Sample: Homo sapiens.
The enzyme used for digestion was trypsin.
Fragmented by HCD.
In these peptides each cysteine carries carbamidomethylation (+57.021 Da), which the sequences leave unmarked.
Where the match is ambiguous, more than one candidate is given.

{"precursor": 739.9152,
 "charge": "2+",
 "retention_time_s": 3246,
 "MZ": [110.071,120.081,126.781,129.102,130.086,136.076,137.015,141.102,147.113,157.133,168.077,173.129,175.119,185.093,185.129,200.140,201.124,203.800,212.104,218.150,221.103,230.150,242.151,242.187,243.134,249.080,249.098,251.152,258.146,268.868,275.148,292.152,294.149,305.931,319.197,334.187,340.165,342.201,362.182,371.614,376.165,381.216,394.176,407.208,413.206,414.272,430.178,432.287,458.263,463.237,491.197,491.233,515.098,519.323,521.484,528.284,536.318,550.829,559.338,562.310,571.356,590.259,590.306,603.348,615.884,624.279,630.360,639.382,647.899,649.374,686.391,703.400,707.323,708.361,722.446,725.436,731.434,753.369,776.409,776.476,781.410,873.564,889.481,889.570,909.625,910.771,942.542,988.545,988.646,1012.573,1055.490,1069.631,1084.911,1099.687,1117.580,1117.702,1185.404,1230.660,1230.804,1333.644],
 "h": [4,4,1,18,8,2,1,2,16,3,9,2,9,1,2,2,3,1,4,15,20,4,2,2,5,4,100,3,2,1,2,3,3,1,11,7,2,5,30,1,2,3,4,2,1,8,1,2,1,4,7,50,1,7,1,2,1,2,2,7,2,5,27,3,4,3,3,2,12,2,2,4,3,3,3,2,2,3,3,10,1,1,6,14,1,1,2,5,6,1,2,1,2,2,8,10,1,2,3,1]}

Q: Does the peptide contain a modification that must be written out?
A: Yes, the peptide is modified: cyclisation to pyroglutamate on the N-terminus.

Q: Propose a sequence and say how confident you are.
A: [Gln->pyro-Glu]-QHIEVLKESLTAK (confidence 99%)

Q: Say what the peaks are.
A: 147.113 y(1), 218.150 y(2), 319.197 y(3), 432.287 y(4), 249.098 b(2), 362.182 b(3), 129.102 y(1)-H2O, 130.086 y(1)-NH3, 200.140 y(2)-H2O, 201.124 y(2)-NH3, 414.272 y(4)-H2O, 221.103 a(2), 334.187 a(3), 230.150 internal-KE-CO, 242.187 internal-LK, 243.134 internal-IE, 251.152 internal-HI, 258.146 internal-KE, 342.201 internal-IEV, 458.263 internal-LKES, 110.071 immonium H

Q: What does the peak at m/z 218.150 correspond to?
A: The peak at m/z 218.150 is assigned to y(2), which represents the last 2 residues (AK), charge 1+.

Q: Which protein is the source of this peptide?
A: ERC protein 2 (ERC2, O15083), residues 469 to 481 (other genes whose proteins hold it: 1).

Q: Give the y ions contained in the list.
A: y1, y2, y3 and y4.